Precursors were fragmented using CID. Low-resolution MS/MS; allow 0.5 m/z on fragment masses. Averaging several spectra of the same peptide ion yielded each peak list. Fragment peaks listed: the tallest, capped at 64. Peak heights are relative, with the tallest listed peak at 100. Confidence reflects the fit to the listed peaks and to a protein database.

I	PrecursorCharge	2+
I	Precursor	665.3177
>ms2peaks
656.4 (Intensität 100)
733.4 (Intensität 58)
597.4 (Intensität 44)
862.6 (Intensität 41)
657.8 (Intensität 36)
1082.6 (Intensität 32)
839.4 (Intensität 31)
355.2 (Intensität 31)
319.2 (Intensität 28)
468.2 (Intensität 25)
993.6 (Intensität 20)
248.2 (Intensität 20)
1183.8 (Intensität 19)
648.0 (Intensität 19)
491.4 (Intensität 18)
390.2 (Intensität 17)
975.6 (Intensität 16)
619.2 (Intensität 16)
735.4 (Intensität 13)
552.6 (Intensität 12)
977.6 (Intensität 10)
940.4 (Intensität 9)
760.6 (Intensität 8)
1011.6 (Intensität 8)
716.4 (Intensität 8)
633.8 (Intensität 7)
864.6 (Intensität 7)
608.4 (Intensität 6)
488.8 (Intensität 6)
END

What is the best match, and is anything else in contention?
Q[-17.0265]DQIENQTAATK, 0.99

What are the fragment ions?
y2 = 248.2, y3 = 319.2, b3 = 355.2, y4 = 390.2, b4 = 468.2, y5 = 491.4, y10 2+ = 552.6, b5 = 597.4, y6 = 619.2, precursor-H2O 2+ = 656.4, y7-NH3 = 716.4, y7 = 733.4, b7 = 839.4, y8 = 862.6, b8 = 940.4, y9 = 975.6, b9-H2O = 993.6, b9 = 1011.6, b10 = 1082.6, b11 = 1183.8

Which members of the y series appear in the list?
y2, y3, y4, y5, y6, y7, y8, y9 and y10.